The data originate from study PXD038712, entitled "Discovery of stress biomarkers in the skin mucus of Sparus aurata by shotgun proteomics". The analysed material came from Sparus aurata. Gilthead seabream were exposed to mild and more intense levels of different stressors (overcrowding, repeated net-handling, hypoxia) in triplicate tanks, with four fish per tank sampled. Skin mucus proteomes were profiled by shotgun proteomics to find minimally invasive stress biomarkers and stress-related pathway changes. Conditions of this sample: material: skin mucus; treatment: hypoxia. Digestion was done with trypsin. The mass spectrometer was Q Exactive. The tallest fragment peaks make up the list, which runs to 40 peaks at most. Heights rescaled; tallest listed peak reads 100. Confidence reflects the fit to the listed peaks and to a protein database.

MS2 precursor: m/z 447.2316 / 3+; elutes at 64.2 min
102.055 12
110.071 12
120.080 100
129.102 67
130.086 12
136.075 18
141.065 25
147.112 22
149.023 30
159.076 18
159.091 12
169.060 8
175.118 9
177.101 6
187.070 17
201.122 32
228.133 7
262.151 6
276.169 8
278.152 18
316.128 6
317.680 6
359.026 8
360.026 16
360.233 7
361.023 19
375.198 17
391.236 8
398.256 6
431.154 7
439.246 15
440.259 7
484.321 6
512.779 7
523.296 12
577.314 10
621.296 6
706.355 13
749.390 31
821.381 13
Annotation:
* 147.11 = y1
* 360.23 = y3
* 523.30 = y4
* 262.15 = y4(2+)
* 749.39 = y6
* 375.20 = y6(2+)
* 439.25 = y7(2+)
* 512.78 = y8(2+)
* 169.06 = b2
* 316.13 = b3
* 129.10 = y1-H2O
* 130.09 = y1-NH3
* 577.31 = y9-H2O(2+)
* 141.07 = a2
* 276.17 = FK internal
* 102.06 = imm. E
* 120.08 = imm. F
* 136.08 = imm. Y
Ranked matches: {"[-17.0265]-QGFFKPEYGRK": "99%"}
Mods: cyclisation to pyroglutamate on the N-terminus
Chemical formula: C64H90N16O16
Precursor mass error: +0.7 ppm
Backbone bonds with an ion: 7 of 10
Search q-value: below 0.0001
Protein match: Valine--tRNA ligase (VARS1, A0A671YKS2)
Position in protein: 325-335
Organism: Sparus aurata
Neutral mass: 1338.673 Da
Order not fixed by the main ion series: Q1-G2, P6-E7, G9-R10